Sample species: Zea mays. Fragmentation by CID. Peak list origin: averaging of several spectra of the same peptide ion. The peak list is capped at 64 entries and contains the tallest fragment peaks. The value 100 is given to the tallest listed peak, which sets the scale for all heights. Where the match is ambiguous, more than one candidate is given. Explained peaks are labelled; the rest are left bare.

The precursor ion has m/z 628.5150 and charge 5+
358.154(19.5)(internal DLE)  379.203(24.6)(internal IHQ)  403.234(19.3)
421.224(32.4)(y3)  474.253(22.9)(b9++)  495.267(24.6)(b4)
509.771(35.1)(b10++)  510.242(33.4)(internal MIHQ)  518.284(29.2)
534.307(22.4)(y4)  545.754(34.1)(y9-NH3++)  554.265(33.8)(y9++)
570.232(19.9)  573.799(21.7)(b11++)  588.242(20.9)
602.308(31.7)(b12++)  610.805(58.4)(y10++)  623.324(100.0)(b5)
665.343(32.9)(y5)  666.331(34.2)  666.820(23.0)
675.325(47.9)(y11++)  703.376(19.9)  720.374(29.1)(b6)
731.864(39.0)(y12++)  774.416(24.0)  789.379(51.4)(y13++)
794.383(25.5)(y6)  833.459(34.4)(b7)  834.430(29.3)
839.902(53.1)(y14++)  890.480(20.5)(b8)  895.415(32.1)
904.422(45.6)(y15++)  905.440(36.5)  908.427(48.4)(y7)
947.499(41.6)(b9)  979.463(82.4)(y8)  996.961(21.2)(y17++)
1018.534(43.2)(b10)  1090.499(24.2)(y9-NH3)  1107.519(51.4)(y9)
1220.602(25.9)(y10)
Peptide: IMIHQPLGGAQGQETDLEIQANEMLHHK
Conf.: near certain
Monoisotopic mass: 3137.5386 Da | Matched intensity: 81%